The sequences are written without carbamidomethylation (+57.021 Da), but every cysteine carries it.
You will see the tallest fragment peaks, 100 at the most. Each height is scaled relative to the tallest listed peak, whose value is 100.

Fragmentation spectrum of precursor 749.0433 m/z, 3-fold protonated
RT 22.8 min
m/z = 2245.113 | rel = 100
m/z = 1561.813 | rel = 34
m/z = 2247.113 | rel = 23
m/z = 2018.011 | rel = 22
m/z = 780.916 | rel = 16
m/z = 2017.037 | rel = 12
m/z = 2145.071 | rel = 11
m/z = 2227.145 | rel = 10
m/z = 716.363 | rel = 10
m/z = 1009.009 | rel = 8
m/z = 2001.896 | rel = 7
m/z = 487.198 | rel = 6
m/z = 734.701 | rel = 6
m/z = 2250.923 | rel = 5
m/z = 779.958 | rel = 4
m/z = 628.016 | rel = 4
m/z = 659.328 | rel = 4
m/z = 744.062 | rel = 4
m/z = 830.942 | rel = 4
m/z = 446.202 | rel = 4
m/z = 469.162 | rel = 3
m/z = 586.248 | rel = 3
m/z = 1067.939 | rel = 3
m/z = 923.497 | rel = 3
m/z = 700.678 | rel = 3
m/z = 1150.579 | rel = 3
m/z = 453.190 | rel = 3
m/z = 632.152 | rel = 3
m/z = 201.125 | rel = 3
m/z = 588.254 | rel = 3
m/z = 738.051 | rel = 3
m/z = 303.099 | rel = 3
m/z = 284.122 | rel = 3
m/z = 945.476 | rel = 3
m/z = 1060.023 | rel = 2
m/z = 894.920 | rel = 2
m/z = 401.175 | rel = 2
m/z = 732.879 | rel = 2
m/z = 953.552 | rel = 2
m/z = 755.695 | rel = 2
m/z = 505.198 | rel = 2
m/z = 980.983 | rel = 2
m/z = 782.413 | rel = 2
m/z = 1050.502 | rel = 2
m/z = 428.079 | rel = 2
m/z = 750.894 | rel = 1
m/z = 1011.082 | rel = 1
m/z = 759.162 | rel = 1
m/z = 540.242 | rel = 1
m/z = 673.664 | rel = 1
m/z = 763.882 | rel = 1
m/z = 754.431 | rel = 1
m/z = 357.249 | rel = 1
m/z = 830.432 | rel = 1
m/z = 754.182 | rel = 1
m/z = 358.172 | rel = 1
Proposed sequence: VEGDNAVPMQHNNRPTQPLK
Estimated confidence: likely, 80%
Could also be: none close
Peak assignments: a2 (201.125) | y3 (357.249) | b6 (586.248) | y13^2 (780.916) | y14^2 (830.432) | y8 (953.552) | y18^2 (1009.009) | y18 (2017.037) | p (2245.113)

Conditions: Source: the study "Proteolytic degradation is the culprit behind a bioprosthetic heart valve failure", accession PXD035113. Organism: Homo sapiens. Protein digestion was performed with trypsin. The measurements were made on maXis.